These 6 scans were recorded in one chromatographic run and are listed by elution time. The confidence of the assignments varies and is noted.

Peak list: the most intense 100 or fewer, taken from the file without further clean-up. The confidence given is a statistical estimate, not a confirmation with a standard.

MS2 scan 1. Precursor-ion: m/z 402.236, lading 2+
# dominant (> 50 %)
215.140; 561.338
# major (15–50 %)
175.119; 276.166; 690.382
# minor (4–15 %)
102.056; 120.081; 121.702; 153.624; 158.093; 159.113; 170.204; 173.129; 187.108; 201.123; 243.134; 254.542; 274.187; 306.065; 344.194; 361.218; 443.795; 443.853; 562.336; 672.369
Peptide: LESLSVR
Probability correct: 98%
PTMs: none | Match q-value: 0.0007 | From protein: Peptide chain release factor 1 (prfA, A0AA87NP85) | Location: 5-11 | Observed mass: 802.457 Da | Order taken from the database: S3-L4
Explained peaks: E immonium 102.056, y1-NH3 158.093, int(SV-CO) 159.113, int(SL-CO) 173.129, y1 175.119, int(SV) 187.108, int(SL) 201.123, a2 215.140, b2 243.134, y2 274.187, y3-NH3 344.194, y3 361.218, y5 561.338, y5 iso1 562.336, y6-H2O 672.369, y6 690.382

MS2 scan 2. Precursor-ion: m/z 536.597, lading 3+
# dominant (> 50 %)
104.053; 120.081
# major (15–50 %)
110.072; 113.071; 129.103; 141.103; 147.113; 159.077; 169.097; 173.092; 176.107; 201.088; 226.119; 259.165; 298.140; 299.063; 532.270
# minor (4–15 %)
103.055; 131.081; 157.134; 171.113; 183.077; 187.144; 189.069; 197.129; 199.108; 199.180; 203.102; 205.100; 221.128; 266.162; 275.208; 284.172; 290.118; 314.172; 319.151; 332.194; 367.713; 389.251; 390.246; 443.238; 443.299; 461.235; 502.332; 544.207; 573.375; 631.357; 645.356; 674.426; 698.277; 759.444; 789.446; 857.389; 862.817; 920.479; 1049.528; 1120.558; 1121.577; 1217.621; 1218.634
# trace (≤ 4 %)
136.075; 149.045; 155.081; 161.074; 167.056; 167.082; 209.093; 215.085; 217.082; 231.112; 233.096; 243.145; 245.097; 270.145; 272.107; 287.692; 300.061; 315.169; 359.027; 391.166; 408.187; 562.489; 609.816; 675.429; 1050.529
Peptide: TGMTPAEMDTALNKK
Probability correct: 99%
PTMs: none | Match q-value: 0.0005 | From protein: Acetate kinase (ackA, A0AA87TG05) | Location: 257-271 | Observed mass: 1606.769 Da | Order taken from the database: T1-G2
Explained peaks: M immonium 104.053, y1-H2O 129.103, a2 131.081, y1 147.113, b2 159.077, int(TPA) 270.145, b3-H2O 272.107, y2 275.208, b3 290.118, int(PAE) 298.140, y3 389.251, b4 391.166, y4 502.332, int(PAEMD) 544.207, y5 573.375, y6 674.426, y6 iso1 675.429, y7 789.446, y8 920.479, y9 1049.528, y9 iso1 1050.529, y10 1120.558, y11 1217.621, y11 iso1 1218.634
Likely also present: EAILIAEGQK, 2+, precursor 536.31. Ions: b2 201.088, b3 314.172, y3 332.194, y4 461.235, y5 532.270, y6 645.356

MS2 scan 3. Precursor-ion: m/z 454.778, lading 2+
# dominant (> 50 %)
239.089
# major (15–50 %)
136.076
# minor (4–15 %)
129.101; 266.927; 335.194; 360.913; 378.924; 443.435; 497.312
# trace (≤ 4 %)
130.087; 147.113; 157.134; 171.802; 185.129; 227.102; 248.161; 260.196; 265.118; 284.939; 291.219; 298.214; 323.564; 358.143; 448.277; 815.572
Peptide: YIAIISTK
Probability correct: 98%
PTMs: none | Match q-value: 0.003 | From protein: HD domain-containing protein (HMPREF9195_01765, A0AA87NPN7) | Location: 27-34 | Observed mass: 907.541 Da | Order taken from the database: Y1-I4
Explained peaks: y1-H2O 129.101, y1-NH3 130.087, Y immonium 136.076, y1 147.113, y2 248.161, int(IAI) 298.214, y3 335.194, y4 448.277

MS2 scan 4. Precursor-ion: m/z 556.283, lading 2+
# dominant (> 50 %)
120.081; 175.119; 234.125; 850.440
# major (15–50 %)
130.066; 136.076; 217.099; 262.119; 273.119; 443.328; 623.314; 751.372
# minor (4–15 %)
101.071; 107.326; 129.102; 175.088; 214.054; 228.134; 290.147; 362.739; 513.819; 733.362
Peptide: NFVQLGYDR
Probability correct: 99%
PTMs: none | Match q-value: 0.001 | Observed mass: 1110.551 Da | Order taken from the database: N1-F2, L5-Y7
Explained peaks: Q immonium 101.071, F immonium 120.081, Y immonium 136.076, y1 175.119, int(VQ) 228.134, a2 234.125, b2 262.119, y2-NH3 273.119, y2 290.147, y5 623.314, y6-H2O 733.362, y6 751.372, y7 850.440

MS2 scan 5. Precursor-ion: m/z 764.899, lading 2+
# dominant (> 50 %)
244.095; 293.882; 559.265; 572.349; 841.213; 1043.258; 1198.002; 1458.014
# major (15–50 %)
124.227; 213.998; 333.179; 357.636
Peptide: DQTTLVQLAPEADK
Probability correct: 60%
Observed mass: 1527.783 Da
Explained peaks: b2 244.095, y3 333.179, b5 559.265

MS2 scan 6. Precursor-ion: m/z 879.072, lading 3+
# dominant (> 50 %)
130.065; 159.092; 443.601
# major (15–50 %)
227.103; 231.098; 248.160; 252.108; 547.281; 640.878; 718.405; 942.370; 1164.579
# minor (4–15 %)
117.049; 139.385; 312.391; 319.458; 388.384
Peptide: HNTC[+57.0215]DATAAWTEIPEMLFTNNAK
Probability correct: 60%
Observed mass: 2634.194 Da
Explained peaks: W immonium 159.092, b2 252.108, y5 547.281, b9 942.370, y10 1164.579

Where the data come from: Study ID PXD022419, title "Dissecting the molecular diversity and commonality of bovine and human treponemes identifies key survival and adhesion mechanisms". Sample details: material: cell pellet. Protein cleavage by trypsin. Measured on Q Exactive.